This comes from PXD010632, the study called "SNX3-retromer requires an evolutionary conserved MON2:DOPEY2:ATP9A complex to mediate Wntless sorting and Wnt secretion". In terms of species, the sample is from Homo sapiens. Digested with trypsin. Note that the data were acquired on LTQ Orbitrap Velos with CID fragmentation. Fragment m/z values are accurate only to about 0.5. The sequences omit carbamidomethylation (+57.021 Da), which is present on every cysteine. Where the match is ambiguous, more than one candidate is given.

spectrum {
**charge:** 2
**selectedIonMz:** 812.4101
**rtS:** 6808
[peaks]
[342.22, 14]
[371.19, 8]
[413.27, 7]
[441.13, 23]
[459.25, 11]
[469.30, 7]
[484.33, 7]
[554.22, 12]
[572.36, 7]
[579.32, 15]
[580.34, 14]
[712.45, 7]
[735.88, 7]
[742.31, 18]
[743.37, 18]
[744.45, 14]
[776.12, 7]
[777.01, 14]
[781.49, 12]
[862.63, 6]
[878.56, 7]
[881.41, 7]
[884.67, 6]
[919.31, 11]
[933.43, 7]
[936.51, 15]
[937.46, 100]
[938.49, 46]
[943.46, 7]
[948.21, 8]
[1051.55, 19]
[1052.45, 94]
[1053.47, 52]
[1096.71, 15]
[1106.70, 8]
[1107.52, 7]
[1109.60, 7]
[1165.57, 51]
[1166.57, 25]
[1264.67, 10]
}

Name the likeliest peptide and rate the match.
  ETEVIDPQDLLEGR(+10) [almost certain]

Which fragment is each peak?
y8 937.46
y9 1052.45
y9 M+1 1053.47
y10 1165.57
y8 M+1 938.49
y10 M+1 1166.57
b4-H2O 441.13
y5-H2O 579.32
b3-H2O 342.22
b5-H2O 554.22
b4 459.25
y11 1264.67
y3 371.19
b5 572.36
y4 484.33
y8++ 469.30
y6 712.45

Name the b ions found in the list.
b4 and b5.

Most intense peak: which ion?
The ion at m/z 937.46 is y8, corresponding to the last 8 residues (PQDLLEGR), charge 1+.

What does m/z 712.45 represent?
The peak at m/z 712.45 is y6: the last 6 residues (DLLEGR), charge 1+.